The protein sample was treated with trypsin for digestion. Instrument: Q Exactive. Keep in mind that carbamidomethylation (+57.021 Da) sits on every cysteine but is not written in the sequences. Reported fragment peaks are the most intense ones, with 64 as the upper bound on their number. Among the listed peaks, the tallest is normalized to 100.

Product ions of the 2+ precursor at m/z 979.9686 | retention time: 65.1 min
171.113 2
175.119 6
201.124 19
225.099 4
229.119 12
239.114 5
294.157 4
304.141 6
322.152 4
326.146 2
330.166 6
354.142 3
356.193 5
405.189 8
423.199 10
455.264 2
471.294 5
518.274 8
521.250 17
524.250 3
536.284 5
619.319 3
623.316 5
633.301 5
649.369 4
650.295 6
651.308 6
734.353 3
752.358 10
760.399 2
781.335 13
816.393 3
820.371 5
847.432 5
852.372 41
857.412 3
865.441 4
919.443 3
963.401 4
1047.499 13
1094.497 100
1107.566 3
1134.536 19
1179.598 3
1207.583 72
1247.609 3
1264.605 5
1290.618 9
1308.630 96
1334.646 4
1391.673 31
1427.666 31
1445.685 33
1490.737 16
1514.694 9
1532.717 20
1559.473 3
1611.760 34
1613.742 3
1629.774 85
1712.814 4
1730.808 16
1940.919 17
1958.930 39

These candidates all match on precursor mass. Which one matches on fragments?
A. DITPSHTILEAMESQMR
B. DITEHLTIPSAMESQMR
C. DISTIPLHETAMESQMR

A: DITPSHTILEAMESQMR. The b and y ions that match come to 18 for A, 10 for B and 8 for C.

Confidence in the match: 0.99
Fragment assignments: y1 (175.119) | a2 (201.124) | int SH (225.099) | b2 (229.119) | int HT (239.114) | int PSH-18 (304.141) | int PSH (322.152) | int SHT (326.146) | b3 (330.166) | int TPSH (423.199) | y4 (521.250) | int PSHTI (536.284) | a6 (623.316) | b6-18 (633.301) | int PSHTIL (649.369) | y5 (650.295) | b6 (651.308) | b7-18 (734.353) | b7 (752.358) | y6 (781.335) | b8-18 (847.432) | y7 (852.372) | b8 (865.441) | y8-18 (963.401) | y9 (1094.497) | b10 (1107.566) | y10 (1207.583) | y11-18 (1290.618) | y11 (1308.630) | y12-18 (1427.666) | y12 (1445.685) | y13 (1532.717) | y14-18 (1611.760) | y14 (1629.774) | y15-18 (1712.814) | y15 (1730.808) | precursor (1958.930)